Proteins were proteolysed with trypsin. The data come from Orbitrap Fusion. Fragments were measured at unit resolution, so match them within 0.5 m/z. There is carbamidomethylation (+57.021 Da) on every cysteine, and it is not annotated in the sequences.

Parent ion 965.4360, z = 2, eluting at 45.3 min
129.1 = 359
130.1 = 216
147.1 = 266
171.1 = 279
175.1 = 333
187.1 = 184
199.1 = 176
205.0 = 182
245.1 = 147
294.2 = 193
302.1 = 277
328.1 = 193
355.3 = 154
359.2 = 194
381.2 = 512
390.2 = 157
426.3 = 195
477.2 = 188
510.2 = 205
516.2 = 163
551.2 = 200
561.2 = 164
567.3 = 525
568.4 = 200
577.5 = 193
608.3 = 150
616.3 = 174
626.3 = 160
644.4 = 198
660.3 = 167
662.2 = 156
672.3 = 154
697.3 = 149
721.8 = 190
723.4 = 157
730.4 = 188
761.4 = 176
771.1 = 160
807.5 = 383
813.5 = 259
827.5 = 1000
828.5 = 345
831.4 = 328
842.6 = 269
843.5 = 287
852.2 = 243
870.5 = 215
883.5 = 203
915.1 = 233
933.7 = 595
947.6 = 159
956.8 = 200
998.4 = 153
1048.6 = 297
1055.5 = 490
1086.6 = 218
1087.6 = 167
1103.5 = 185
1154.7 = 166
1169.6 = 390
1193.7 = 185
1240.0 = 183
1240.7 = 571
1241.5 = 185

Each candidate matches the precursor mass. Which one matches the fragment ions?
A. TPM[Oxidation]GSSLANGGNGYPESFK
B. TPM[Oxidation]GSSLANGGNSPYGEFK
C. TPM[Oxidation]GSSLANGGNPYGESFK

TPM[Oxidation]GSSLANGGNPYGESFK, option C. Matches (b and y ions) = 14 for A, 12 for B and 16 for C.

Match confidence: confident, 99%
Assigned peaks:
827.5  y7
1240.7  y12
567.3  y5
381.2  y3
1055.5  y10
1169.6  y11
129.1  y1-H2O
828.5  y7 isotope
171.1  a2
147.1  y1
915.1  y18++
510.2  y4
568.4  y5 isotope
294.2  y2
328.1  b3-H2O
730.4  y6
1241.5  y12 isotope
1103.5  b12
199.1  b2
761.4  b8
662.2  a7
672.3  b7-H2O
998.4  y9